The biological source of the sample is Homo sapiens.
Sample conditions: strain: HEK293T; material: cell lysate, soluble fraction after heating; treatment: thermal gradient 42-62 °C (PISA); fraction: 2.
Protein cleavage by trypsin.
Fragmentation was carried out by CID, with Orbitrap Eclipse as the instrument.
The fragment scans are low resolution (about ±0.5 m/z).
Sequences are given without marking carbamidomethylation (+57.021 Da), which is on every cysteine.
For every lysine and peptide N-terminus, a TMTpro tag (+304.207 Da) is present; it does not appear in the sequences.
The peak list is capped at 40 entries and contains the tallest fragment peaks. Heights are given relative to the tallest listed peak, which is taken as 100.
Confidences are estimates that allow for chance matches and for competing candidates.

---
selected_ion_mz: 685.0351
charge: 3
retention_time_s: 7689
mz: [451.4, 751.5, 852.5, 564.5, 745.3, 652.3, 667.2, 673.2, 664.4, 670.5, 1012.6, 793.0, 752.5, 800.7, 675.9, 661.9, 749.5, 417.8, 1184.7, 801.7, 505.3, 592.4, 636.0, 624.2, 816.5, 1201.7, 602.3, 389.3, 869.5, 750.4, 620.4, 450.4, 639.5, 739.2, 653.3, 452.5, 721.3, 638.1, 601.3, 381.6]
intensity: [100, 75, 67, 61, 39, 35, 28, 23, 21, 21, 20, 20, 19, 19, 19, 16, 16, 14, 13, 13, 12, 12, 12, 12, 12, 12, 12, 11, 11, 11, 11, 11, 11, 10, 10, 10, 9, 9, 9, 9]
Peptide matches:
1) SIFVTCGDW[+3.9949]DLK, 90%
Mods: oxidation to kynurenine on W9 | Precursor mass error: -0.6 ppm | Matched intensity: 59% | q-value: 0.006 | Organism: Homo sapiens | Measured neutral mass: 2052.083 Da | Order not shown by the fragments: S1-I2, F3-V4, G7-D8, W9-D10
Matched peaks:
y1: 451.4
y1 M+1: 452.5
b2: 505.3
y2: 564.5
y7^2+: 601.3
y8^2+: 652.3
b10^2+: 745.3
b4: 751.5
b4 M+1: 752.5
b11-18^2+: 793.0
b5: 852.5
y4: 869.5
b6: 1012.6
b8: 1184.7
y7: 1201.7